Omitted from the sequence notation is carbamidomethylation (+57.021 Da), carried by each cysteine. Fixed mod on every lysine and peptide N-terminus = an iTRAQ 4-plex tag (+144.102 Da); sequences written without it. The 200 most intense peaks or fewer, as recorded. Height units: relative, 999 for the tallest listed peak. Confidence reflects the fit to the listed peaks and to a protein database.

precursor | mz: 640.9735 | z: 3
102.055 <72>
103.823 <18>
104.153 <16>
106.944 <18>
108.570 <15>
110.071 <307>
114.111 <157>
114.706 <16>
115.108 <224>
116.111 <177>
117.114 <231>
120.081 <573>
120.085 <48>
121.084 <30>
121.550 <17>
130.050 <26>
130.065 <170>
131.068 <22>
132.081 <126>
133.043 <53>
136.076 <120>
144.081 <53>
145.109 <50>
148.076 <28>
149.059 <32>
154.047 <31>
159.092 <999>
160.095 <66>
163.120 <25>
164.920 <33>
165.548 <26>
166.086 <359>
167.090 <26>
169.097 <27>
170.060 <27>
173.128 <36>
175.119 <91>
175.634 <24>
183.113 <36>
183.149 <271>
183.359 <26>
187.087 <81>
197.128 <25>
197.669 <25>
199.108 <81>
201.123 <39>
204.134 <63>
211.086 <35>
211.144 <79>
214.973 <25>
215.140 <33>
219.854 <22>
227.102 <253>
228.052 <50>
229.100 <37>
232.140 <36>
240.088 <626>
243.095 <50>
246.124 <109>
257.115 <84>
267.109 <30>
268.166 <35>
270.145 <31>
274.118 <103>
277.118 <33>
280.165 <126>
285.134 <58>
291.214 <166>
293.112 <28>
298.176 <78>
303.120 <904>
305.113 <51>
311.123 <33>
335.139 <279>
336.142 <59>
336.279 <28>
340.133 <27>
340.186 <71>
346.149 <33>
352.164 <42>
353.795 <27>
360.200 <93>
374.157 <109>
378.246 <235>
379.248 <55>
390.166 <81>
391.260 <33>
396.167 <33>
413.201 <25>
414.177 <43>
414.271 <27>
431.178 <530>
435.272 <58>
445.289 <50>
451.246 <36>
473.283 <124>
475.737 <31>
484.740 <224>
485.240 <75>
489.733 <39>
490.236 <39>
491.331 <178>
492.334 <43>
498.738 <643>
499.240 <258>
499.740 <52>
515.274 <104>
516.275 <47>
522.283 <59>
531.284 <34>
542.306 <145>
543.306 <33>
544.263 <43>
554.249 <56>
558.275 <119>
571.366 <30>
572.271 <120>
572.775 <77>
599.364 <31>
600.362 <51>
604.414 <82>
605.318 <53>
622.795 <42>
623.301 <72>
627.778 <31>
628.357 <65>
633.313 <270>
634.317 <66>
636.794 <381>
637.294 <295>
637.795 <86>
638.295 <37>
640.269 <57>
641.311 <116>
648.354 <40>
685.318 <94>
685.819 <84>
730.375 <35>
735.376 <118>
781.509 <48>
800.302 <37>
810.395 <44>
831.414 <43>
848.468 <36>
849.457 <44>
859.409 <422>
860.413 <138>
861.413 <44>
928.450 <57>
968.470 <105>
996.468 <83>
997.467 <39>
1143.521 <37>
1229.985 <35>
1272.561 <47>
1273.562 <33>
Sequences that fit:
1. SQLCPEHFEPLSWF (prob. 99%)
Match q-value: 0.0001
Observed mass: 1919.899 Da
Termini: one end was not made by the enzyme
Order not fixed by the main ion series: L11-S12
Fragment annotation:
- immonium E, 102.055
- immonium H, 110.071
- reporter ion, 114.111
- reporter ion, 115.108
- reporter ion, 116.111
- reporter ion, 117.114
- immonium F, 120.081
- immonium F 13C, 121.084
- immonium C(cam), 133.043
- intact tag, 145.109
- y1-H2O, 148.076
- immonium W, 159.092
- immonium W 13C, 160.095
- y1, 166.086
- y1 13C, 167.090
- b1, 232.140
- int. PLS-H2O, 280.165
- int. PLS, 298.176
- int. EPL, 340.186
- y2, 352.164
- b2, 360.200
- int. EHF-H2O, 396.167
- int. EHF, 414.177
- a3, 445.289
- b3, 473.283
- b7-H2O++, 489.733
- b7-H2O++ 13C, 490.236
- b7++, 498.738
- b7++ 13C, 499.240
- b7++ 13C2, 499.740
- b8++, 572.271
- b8++ 13C, 572.775
- a4, 605.318
- b4, 633.313
- b4 13C, 634.317
- b9++, 636.794
- b9++ 13C, 637.294
- b9++ 13C2, 637.795
- b9++ 13C3, 638.295
- int. PEHFE, 640.269
- b10++, 685.318
- b10++ 13C, 685.819
- b5, 730.375
- a6, 831.414
- b6, 859.409
- b6 13C, 860.413
- b6 13C2, 861.413
- a7, 968.470
- b7, 996.468
- b7 13C, 997.467
- b8, 1143.521
- b9, 1272.561
- b9 13C, 1273.562

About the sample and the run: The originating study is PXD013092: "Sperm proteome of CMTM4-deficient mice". The sample was sourced from Mus musculus. Conditions of this sample: material: sperm; itraq mix: Cmtm4 knockout and wild type. The proteins underwent trypsin digestion. MS/MS acquired on Q Exactive.